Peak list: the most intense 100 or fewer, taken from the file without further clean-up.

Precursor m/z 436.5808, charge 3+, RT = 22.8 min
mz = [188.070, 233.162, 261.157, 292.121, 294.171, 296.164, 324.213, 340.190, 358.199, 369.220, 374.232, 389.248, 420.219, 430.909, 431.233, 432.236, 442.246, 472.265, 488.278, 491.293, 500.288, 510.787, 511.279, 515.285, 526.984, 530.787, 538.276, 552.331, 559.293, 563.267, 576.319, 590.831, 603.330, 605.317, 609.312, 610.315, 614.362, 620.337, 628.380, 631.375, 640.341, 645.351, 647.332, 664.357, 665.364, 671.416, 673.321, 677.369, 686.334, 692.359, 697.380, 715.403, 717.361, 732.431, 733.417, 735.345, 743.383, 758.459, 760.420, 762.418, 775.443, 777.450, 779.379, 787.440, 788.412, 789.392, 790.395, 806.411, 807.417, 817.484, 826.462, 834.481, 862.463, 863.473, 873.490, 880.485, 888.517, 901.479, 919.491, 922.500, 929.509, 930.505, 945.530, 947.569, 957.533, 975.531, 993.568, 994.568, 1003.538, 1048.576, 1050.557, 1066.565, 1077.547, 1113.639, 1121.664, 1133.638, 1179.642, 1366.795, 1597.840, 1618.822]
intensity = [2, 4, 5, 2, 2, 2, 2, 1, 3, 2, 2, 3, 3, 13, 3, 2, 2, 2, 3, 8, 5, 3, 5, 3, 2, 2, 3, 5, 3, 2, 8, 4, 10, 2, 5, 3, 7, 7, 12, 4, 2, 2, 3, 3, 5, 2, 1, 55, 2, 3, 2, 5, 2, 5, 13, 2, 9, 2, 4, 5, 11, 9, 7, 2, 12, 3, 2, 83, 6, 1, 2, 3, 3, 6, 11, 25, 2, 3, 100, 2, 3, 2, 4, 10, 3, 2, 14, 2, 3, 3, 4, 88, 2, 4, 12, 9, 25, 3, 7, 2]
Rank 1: KIFLETRKSW
Match confidence: confident
Modified residues: none; Elemental formula: C62H98N16O15; Calculated monoisotopic mass: 1306.7398 Da; Precursor error: -14.6 ppm; Cleavages seen: 9 of 9; Observed mass: 1306.721 Da
Fragment annotation: 919.491: y7, 1066.565: y8, 806.411: y6, 677.369: y5, 1179.642: y9, 430.909: precursor-NH3^3, 788.412: y6-H2O, 576.319: y4, 614.362: b5-NH3, 807.417: y6 iso1, 552.331: b9^2, 261.157: internal-IF, 500.288: b8-NH3^2, 732.431: b6, 715.403: b6-NH3, 631.375: b5, 233.162: internal-IF-CO, 901.479: y7-H2O, 789.392: y6-NH3, 559.293: y4-NH3, 358.199: b6-NH3^2, 389.248: b3, 420.219: y3, 515.285: internal-ETRK, 790.395: y6-NH3 iso1, 888.517: b7, 292.121: y2

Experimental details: Organism of origin: Homo sapiens. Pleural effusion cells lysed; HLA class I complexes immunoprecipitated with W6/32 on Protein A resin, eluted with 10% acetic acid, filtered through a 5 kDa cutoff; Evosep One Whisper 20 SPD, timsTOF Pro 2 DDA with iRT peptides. The sample: material: pleural effusion cells; clinical group: epithelioid malignant pleural mesothelioma; extract: HLA class I peptides (W6/32 immunoprecipitation). Peptides analyzed as is, no protease digest. Mass spectrometer used: Bruker Daltonics timsTOF series.